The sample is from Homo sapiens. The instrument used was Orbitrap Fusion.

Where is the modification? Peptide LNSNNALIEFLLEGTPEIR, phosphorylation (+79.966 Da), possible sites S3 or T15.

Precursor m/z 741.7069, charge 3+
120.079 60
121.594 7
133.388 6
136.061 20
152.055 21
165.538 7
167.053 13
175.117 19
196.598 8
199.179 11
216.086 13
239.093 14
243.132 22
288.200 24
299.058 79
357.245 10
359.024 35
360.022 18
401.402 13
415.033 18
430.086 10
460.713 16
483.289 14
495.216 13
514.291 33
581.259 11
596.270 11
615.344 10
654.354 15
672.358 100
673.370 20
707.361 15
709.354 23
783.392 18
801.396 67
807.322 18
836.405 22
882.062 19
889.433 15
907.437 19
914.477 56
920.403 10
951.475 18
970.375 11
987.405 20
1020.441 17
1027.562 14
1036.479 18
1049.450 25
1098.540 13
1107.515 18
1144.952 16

The modification lies on S3, hence LNS[Phospho]NNALIEFLLEGTPEIR. The assignment to S3 agrees with y6 at 672.358, y7 at 801.396 and y8 at 914.477, while the assignment to T15 does not.

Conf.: near certain, 99%
Fragment annotation: 175.117 y1; 288.200 y2; 514.291 y4; 615.344 y5; 672.358 y6; 801.396 y7; 914.477 y8; 1027.562 y9; 807.322 b7; 920.403 b8; 1049.450 b9; 654.354 y6-H2O; 783.392 y7-H2O; 596.270 b6-H3PO4; 709.354 b7-H3PO4; 951.475 b9-H3PO4; 1098.540 b10-H3PO4; 243.132 int(IE); 120.079 imm F; 673.370 y6 iso1